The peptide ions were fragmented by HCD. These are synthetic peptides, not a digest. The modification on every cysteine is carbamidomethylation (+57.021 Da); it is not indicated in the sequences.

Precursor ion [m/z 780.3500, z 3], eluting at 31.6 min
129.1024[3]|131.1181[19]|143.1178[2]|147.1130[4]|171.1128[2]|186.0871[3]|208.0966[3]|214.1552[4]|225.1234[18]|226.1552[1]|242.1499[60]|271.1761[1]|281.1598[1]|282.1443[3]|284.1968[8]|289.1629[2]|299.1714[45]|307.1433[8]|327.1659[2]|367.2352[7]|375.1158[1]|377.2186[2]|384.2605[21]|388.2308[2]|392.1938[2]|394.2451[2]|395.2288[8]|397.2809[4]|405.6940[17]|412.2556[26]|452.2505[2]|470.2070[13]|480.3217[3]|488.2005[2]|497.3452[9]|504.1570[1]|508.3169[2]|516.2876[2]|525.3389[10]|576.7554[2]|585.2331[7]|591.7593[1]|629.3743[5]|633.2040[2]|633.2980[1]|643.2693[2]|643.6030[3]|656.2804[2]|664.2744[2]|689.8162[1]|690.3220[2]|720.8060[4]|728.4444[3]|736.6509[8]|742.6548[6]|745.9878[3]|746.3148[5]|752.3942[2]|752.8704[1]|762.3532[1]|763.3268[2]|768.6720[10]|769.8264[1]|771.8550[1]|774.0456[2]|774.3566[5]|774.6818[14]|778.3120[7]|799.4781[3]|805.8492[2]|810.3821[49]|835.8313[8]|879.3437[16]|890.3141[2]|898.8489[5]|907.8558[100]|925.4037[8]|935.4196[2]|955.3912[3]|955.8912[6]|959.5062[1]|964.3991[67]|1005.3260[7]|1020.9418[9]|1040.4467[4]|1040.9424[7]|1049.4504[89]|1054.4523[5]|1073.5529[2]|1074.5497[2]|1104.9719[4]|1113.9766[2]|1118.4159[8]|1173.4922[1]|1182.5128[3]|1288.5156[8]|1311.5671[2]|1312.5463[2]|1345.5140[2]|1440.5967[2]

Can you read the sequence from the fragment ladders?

With a charge of 3+, the precursor at m/z 780.3500 amounts to 2338.028 Da as a neutral molecule.

From the C-terminus, the y series, with water plus one proton (19.018) as its origin:
y1 147.1130: +128.0952 = K
y2 307.1433: +160.0303 = C(+57.02)
y3 470.2070: +163.0637 = Y
y4 585.2331: +115.0261 = D
y6 810.3821: +225.1490 = a gap consistent with K + P
y7 925.4037: +115.0216 = D
y8 1054.4523: +129.0486 = E
y9 1182.5128: +128.0605 = Q
y11 1440.5967: +258.0839 = tentatively E + E
Remaining mass between the last y ion and MH+: 898.44 = a gap, not read here

In the b series, reading runs from the N-terminus and begins at a proton (1.007):
b2 242.1499: +241.1426 = a gap consistent with L/I + Q
b3 299.1714: +57.0215 = G
b4 412.2556: +113.0842 = L/I
b5 525.3389: +113.0833 = L/I

From b 525.3389, y 1440.5967 and the neutral mass: 374.11 = a gap, not read here

From these steps alone: [241.1426 Da]GLL[374.11 Da][258.0839 Da]QED[225.1490 Da]DYCK. Each L may be isoleucine.

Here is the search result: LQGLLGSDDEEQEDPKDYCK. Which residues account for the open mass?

241.1426 = LQ (calculated 241.143)
374.11 = GSDD (calculated 374.107)
258.0839 = EE (calculated 258.085)
225.1490 = PK (calculated 225.148)
The peptide's calculated mass is 2338.027 Da.

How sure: 99%
Peaks accounted for:
907.86 → y15^2
1049.45 → y18^2
964.40 → y16^2
242.15 → b2
810.38 → y6
299.17 → b3
412.26 → b4
384.26 → a4
225.12 → b2-NH3
405.69 → y6^2
879.34 → y14^2
774.68 → precursor-NH3^3
470.21 → y3
525.34 → b5
497.35 → a5
1020.94 → y17^2
395.23 → b4-NH3
835.83 → y13^2
284.20 → internal GLL
307.14 → y2
925.40 → y7
778.31 → y12^2
585.23 → y4
1040.94 → y18-NH3^2
742.65 → y19^3
955.89 → y16-NH3^2
898.85 → y15-H2O^2
1054.45 → y8
1040.45 → y18-H2O^2
1104.97 → y19-NH3^2
720.81 → y11^2
214.16 → a2
147.11 → y1
955.39 → y16-H2O^2
1182.51 → y9
186.09 → internal QG
282.14 → b3-NH3
129.10 → y1-H2O
394.25 → b4-H2O
656.28 → y10^2
508.32 → b5-NH3
143.12 → internal GL-CO
1440.60 → y11
171.11 → internal GL
935.42 → b17^2
664.27 → internal PKDYC
226.16 → internal PK
591.76 → y9^2
281.16 → b3-H2O
271.18 → a3
375.12 → internal GSDD